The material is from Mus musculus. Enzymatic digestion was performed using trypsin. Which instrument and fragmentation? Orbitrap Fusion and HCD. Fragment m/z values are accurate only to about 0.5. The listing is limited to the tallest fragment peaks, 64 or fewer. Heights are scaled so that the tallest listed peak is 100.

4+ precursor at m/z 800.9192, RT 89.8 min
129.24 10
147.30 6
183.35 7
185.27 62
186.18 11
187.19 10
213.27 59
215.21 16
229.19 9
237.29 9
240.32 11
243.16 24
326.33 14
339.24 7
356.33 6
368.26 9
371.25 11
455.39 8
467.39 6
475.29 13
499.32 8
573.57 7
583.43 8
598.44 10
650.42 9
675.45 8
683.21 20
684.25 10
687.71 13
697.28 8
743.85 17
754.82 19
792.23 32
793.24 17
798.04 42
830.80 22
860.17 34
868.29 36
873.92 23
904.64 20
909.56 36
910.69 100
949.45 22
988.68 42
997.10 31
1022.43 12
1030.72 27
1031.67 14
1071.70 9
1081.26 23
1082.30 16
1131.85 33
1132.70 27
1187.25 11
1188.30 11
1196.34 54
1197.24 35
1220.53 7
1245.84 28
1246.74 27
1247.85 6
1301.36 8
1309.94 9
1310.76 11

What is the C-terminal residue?
Lysine, written K.

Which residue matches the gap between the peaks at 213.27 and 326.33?
The match is leucine or isoleucine (L/I): gap 113.06, residue mass 113.08.

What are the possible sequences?
LVLEQQVETTNQVMTHMNNVLKEINFK
Confidence: 0.99

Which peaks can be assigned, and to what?
129.24 -> y1-H2O; 147.30 -> y1; 185.27 -> a2; 213.27 -> b2; 326.33 -> b3; 356.33 -> b6^2; 455.39 -> b4; 583.43 -> b5; 650.42 -> y5; 675.45 -> y11^2; 687.71 -> y17^3; 743.85 -> y12^2; 754.82 -> y19^3; 798.04 -> y20^3; 830.80 -> y21^3; 860.17 -> y14^2; 909.56 -> y15^2; 997.10 -> y25^3; 1030.72 -> y17^2; 1081.26 -> y18^2; 1131.85 -> y19^2; 1187.25 -> y20-H2O^2; 1196.34 -> y20^2; 1245.84 -> y21^2; 1309.94 -> y22^2

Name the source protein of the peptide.
A-kinase anchor protein 9 (Akap9, Q70FJ1), residues 2355 to 2381.

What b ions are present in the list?
b2, b3, b4, b5 and b6.